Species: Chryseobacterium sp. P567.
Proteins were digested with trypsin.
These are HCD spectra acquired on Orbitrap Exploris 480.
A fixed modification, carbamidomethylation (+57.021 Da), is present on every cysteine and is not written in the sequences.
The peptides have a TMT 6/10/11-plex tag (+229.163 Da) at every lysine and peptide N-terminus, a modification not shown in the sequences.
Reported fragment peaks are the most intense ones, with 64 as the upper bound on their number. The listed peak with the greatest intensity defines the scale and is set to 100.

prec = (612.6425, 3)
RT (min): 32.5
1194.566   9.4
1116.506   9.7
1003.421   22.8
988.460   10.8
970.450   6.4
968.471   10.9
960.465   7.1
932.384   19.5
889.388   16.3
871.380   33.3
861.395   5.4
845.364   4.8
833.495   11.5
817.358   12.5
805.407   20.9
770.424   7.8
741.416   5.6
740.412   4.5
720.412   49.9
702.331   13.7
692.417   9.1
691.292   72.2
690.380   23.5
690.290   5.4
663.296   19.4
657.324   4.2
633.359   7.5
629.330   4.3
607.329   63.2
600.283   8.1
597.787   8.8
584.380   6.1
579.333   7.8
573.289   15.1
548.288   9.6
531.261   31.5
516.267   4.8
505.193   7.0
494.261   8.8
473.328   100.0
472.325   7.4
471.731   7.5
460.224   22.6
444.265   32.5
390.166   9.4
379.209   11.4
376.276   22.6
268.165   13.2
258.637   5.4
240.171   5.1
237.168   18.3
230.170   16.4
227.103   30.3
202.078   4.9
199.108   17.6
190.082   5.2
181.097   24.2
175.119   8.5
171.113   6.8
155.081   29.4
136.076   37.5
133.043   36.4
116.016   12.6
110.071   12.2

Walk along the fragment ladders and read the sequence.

Precursor (3+) at m/z 612.6425: neutral mass 1834.906 Da.

With water plus a proton (19.018) as the starting point, the y ladder from the C-terminus reads:
y1 175.119: +156.101 = R
y3 379.209: +204.090 = a gap that fits F + G (order open)
y4 516.267: +137.058 = H
y5 573.289: +57.022 = G
y6 702.331: +129.042 = E
y7 817.358: +115.027 = D
y8 932.384: +115.026 = D
y9 1003.421: +71.037 = A
y10 1116.506: +113.085 = L/I
Last y ion to whole peptide (MH+): 719.41 = a gap, not read here

Reading the b ions from the N-terminus, with a proton (1.007) as the start:
b2 444.265: +443.258 = a gap that fits D + V, after taking off the terminal +229.16 (order open)
b3 607.329: +163.064 = Y
b4 720.412: +113.083 = L/I
b5 833.495: +113.083 = L/I

What the steps support is <443.258>YLLADDEGH<204.090>R; they leave the rest open. Read L as L or I.

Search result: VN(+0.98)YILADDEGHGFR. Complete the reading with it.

The gap of 443.258 is (+229.16)-VN(+0.98), calculated 443.258.
The gap of 204.090 is GF, calculated 204.090.
Its calculated mass is 1834.905 Da, and the precursor gives 1834.906.

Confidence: confident
Fragment annotation:
y1	175.119
y3	379.209
y4	516.267
y4^2	258.637
y5	573.289
y6	702.331
y7	817.358
y8	932.384
y9	1003.421
y10	1116.506
b2	444.265
b3	607.329
b4	720.412
b5	833.495
a3	579.333
a4	692.417
immonium H	110.071
immonium Y	136.076
cleaved tag	230.170